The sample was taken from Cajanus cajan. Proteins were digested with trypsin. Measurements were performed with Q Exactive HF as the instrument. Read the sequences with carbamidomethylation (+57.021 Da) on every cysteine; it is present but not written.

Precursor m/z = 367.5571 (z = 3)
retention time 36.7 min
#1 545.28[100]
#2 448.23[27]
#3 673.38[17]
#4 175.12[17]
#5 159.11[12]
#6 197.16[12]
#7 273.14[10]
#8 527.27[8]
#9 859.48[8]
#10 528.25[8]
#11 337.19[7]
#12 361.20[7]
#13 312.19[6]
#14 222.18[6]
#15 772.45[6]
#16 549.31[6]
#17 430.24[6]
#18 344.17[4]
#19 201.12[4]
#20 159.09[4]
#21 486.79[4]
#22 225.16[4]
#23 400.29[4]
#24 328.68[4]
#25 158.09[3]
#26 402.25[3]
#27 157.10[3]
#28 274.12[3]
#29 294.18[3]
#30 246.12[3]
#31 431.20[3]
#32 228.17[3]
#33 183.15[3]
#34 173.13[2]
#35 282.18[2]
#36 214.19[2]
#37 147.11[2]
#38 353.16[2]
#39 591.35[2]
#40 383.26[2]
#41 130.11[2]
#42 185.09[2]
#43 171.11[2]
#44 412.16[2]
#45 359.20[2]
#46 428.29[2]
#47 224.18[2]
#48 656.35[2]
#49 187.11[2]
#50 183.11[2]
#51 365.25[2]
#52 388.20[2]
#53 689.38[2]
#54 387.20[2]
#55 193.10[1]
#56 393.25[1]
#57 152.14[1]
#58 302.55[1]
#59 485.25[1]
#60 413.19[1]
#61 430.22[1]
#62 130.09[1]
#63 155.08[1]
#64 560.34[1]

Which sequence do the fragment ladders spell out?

Precursor at m/z 367.5571 and 3+, hence neutral mass 1099.649 Da.

Reading the y ions from the C-terminus, with water plus a proton (19.018) as the start:
y1 175.12: +156.10 = R
y2 361.20: +186.08 = W
y3 448.23: +87.03 = S
y4 545.28: +97.05 = P
y5 673.38: +128.10 = K
y6 772.45: +99.07 = V
y7 859.48: +87.03 = S
The last y ion falls 241.18 short of MH+, which corresponds to a gap that could be K + L/I

Partial sequence: (241.18 Da)SVKPSWR.

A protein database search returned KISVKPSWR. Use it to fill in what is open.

- KI: calculated 241.179, observed 241.18
Whole peptide: calculated 1099.650 Da, measured 1099.649.

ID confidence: 0.99
Interpreted peaks:
545.28 → y4
448.23 → y3
673.38 → y5
175.12 → y1
159.11 → internal-SV-CO
273.14 → y4(2+)
527.27 → y4-H2O
859.48 → y7
528.25 → y4-NH3
337.19 → y5(2+)
361.20 → y2
312.19 → b3-NH3
772.45 → y6
430.24 → y7(2+)
344.17 → y2-NH3
201.12 → internal-IS
159.09 → immonium W
486.79 → y8(2+)
225.16 → b2-NH3
400.29 → a4
328.68 → y5-NH3(2+)
158.09 → y1-NH3
157.10 → internal-PS-CO
274.12 → internal-SW
246.12 → internal-SW-CO
431.20 → y3-NH3
228.17 → internal-VK
173.13 → internal-IS-CO
214.19 → a2
185.09 → internal-PS
428.29 → b4
224.18 → b2-H2O
656.35 → y5-NH3
187.11 → internal-SV
183.11 → internal-IS-H2O
430.22 → y3-H2O